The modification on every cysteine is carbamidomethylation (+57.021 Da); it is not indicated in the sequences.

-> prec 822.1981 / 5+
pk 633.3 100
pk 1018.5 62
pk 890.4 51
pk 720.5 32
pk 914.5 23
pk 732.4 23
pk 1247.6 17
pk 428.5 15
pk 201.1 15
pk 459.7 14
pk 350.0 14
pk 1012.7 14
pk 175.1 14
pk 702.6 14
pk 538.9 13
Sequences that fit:
1. LM[Oxidation]QEDEAIPTGGAP[Oxidation]GSP[Oxidation]GGLEEIFGSLDSLREEIEQMR (confidence 20%)
2. LM[Oxidation]QEDEAIPTGGAP[Oxidation]GSPGGLEEIFGSLDSLREEIEQM[Oxidation]R (confidence 5%)
3. LM[Oxidation]QEDEAIPTGGAPGSP[Oxidation]GGLEEIFGSLDSLREEIEQM[Oxidation]R (confidence 5%)
4. none of these (confidence 70%)
Measured neutral mass: 4105.954 Da
Peaks accounted for for the leading candidate: {"175.1": "y1", "633.3": "b5"}

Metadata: The sample under study is from Homo sapiens. The sample: material: cells; extract: streptavidin pull-down of biotinylated proteins. Protease: trypsin. The experiment used Q Exactive HF as its mass spectrometer. Fragment tolerance: 0.5 m/z.